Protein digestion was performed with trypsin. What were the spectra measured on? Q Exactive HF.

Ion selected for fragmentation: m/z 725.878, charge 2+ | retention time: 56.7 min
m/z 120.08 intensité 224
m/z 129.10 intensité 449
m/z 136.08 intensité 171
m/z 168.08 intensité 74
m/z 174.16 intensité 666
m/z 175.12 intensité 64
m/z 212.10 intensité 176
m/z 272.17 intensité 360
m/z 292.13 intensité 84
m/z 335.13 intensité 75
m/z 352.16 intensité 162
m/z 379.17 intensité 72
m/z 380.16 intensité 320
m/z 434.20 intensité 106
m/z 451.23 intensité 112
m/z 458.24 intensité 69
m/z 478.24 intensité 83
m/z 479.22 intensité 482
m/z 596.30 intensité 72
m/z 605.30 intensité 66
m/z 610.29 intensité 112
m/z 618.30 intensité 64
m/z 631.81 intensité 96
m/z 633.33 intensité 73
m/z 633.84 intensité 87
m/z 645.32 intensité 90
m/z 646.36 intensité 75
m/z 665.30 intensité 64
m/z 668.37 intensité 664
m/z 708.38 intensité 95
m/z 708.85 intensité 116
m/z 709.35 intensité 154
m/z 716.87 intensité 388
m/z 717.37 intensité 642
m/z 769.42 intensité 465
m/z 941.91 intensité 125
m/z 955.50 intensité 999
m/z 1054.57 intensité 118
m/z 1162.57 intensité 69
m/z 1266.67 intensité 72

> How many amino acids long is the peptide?
13 residues in total.

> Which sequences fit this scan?
  QGPNVWTPLGEPR	99%

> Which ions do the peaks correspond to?
168.08 (b2-H2O) | 175.12 (y1) | 212.10 (int(PN)) | 272.17 (y2) | 379.17 (b4-H2O) | 380.16 (b4-NH3) | 458.24 (y4) | 478.24 (b5-H2O) | 479.22 (b5-NH3) | 633.33 (y11^2) | 633.84 (y11^2+i) | 665.30 (b6-NH3) | 668.37 (y6) | 716.87 (p-H2O^2) | 717.37 (p-H2O^2+i) | 769.42 (y7) | 955.50 (y8) | 1054.57 (y9)